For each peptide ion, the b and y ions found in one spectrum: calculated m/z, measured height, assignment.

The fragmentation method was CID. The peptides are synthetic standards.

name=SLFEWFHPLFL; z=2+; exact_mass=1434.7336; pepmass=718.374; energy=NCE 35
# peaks
    279.170=40 = y2
    313.687=20 = y5++
    348.192=30 = b3
    387.221=10 = y6++
    474.224=90 = b7++
    477.234=60 = b4
    480.261=40 = y7++
    489.307=220 = y4
    522.751=30 = b8++
    544.782=30 = y8++
    579.293=50 = b9++
    618.316=220 = y9++
    626.366=140 = y5
    652.827=999 = b10++
    663.314=80 = b5
    674.858=160 = y10++
    773.434=110 = y6
    810.382=40 = b6
    947.441=150 = b7
    959.514=100 = y7
    1088.556=80 = y8
    1157.578=110 = b9
    1235.625=90 = y9
    1304.646=40 = b10
//

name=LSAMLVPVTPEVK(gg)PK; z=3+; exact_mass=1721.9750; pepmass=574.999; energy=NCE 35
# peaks
    201.123=60 = b2
    244.166=30 = y2
    272.160=30 = b3
    357.711=40 = y5++
    403.201=50 = b4
    406.237=989 = y6++
    456.761=340 = y7++
    486.303=50 = y3
    516.285=100 = b5
    554.822=999 = y9++
    585.372=50 = y4
    604.356=270 = y10++
    615.353=320 = b6
    660.898=180 = y11++
    712.406=40 = b7
    714.414=30 = y5
    726.418=140 = y12++
    740.416=50 = b13++
    761.937=529 = y13++
    805.453=130 = y14++
    811.467=370 = y6
    912.522=160 = b9
    1108.636=60 = y9
//

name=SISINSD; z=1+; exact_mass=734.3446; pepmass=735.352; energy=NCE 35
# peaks
    221.077=20 = y2
    288.155=40 = b3
    335.120=240 = y3
    401.239=230 = b4
    448.204=90 = y4
    515.282=509 = b5
    535.236=999 = y5
    602.314=679 = b6
    648.320=30 = y6
//

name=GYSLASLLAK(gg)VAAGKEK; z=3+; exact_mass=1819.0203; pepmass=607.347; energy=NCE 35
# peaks
    221.092=80 = b2
    308.124=70 = b3
    404.250=10 = y3
    421.208=10 = b4
    461.272=10 = y4
    492.245=20 = b5
    508.298=30 = y9++
    532.309=10 = y5
    564.840=40 = y10++
    579.277=20 = b6
    621.382=50 = y11++
    664.898=280 = y12++
    700.417=889 = y13++
    702.414=20 = y7
    756.959=519 = y14++
    800.475=999 = y15++
    837.465=10 = b16++
//

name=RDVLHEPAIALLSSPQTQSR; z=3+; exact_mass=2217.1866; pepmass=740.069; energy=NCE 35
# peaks
    262.151=30 = y2
    272.135=10 = b2
    311.177=30 = b5++
    358.688=40 = y6++
    371.204=20 = b3
    375.698=20 = b6++
    390.210=30 = y3
    424.225=10 = b7++
    445.720=10 = y8++
    459.743=50 = b8++
    484.288=20 = b4
    491.257=50 = y4
    502.262=50 = y9++
    516.285=150 = b9++
    551.804=549 = b10++
    558.804=30 = y10++
    594.323=100 = y11++
    608.346=999 = b11++
    619.316=20 = y5
    621.347=70 = b5
    650.865=70 = y12++
    664.888=999 = b12++
    686.383=40 = y13++
    708.404=689 = b13++
    716.369=559 = y6
    750.389=70 = b6
    751.920=60 = b14++
    803.401=310 = y7
    847.442=10 = b7
    864.476=20 = b16++
    890.433=480 = y8
    914.999=50 = b17++
    918.479=60 = b8
    924.502=40 = y17++
    974.037=20 = y18++
    979.029=120 = b18++
    1003.517=170 = y9
    1022.545=40 = b19++
    1031.563=30 = b9
    1116.601=50 = y10
    1187.638=40 = y11
    1215.684=30 = b11
//

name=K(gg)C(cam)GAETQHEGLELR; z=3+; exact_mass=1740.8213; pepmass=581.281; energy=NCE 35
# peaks
    175.119=10 = y1
    288.203=340 = y2
    358.701=20 = y6++
    381.166=30 = b6++
    403.176=110 = b2
    417.246=30 = y3
    427.230=240 = y7++
    491.259=30 = y8++
    513.725=200 = b8++
    530.330=20 = y4
    531.234=30 = b4
    541.783=180 = y9++
    587.351=230 = y5
    606.757=70 = b10++
    641.823=70 = y11++
    660.277=100 = b5
    663.299=40 = b11++
    670.334=999 = y12++
    716.394=220 = y6
    727.820=330 = b12++
    750.349=280 = y13++
    761.325=30 = b6
    784.362=40 = b13++
    853.453=140 = y7
    889.383=100 = b7
    1082.559=10 = y9
//

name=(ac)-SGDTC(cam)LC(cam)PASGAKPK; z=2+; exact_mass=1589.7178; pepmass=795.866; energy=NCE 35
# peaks
    244.166=80 = y2
    302.098=40 = b3
    372.261=50 = y3
    403.146=120 = b4
    443.298=10 = y4
    458.239=20 = y9++
    500.319=80 = y5
    514.781=10 = y10++
    563.177=80 = b5
    587.351=160 = y6
    594.797=40 = y11++
    645.321=480 = y12++
    658.388=100 = y7
    676.261=160 = b6
    702.834=50 = y13++
    722.813=20 = b14++
    731.345=170 = y14++
    755.441=999 = y8
    836.291=90 = b7
    915.472=619 = y9
    1004.381=20 = b9
    1028.556=230 = y10
    1091.413=20 = b10
    1188.586=110 = y11
    1219.472=30 = b12
    1289.634=30 = y12
//

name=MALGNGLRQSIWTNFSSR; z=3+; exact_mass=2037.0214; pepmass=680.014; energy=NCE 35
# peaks
    203.085=20 = b2
    262.151=30 = y2
    316.169=30 = b3
    349.183=60 = y3
    356.175=10 = y6++
    373.190=20 = b4
    407.224=50 = b8++
    449.214=230 = y7++
    471.253=40 = b9++
    487.233=30 = b5
    496.251=190 = y4
    505.756=380 = y8++
    514.769=280 = b10++
    544.255=20 = b6
    549.272=90 = y9++
    571.311=490 = b11++
    610.294=240 = y5
    613.302=170 = y10++
    657.339=50 = b7
    664.351=250 = b12++
    691.352=50 = y11++
    711.342=320 = y6
    714.874=140 = b13++
    747.894=30 = y12++
    771.896=100 = b14++
    776.405=120 = y13++
    813.440=40 = b8
    833.426=130 = y14++
    845.430=110 = b15++
    861.937=360 = y15++
    888.946=170 = b16++
    897.421=999 = y7
    918.479=490 = y16++
    932.462=40 = b17++
    941.499=10 = b9
    953.998=140 = y17++
    1010.505=90 = y8
    1028.531=70 = b10
    1097.537=20 = y9
    1141.615=180 = b11
//

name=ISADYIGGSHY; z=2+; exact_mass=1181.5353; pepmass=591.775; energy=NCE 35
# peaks
    182.081=10 = y1
    201.123=120 = b2
    272.160=10 = b3
    319.140=40 = y2
    387.187=150 = b4
    406.172=30 = y3
    463.194=210 = y4
    491.717=40 = y9++
    501.238=160 = b10++
    520.215=999 = y5
    535.233=40 = y10++
    550.251=240 = b5
    633.299=529 = y6
    663.335=280 = b6
    720.356=80 = b7
    777.378=20 = b8
    796.362=280 = y7
    864.410=10 = b9
    911.389=240 = y8
    982.427=589 = y9
    1001.469=40 = b10
    1069.458=250 = y10
//

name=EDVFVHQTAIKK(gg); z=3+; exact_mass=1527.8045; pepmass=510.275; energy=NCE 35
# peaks
    245.077=50 = b2
    251.671=30 = y3++
    261.156=60 = y1
    287.190=50 = y4++
    337.713=30 = y5++
    344.145=40 = b3
    364.174=10 = b6++
    389.251=90 = y2
    401.743=40 = y6++
    428.203=30 = b7++
    470.272=699 = y7++
    491.214=519 = b4
    502.335=400 = y3
    519.806=989 = y8++
    570.788=70 = b10++
    573.372=230 = y4
    590.282=80 = b5
    593.341=999 = y9++
    634.835=90 = b11++
    642.875=240 = y10++
    674.420=80 = y5
    727.341=40 = b6
    802.478=30 = y6
    939.537=20 = y7
//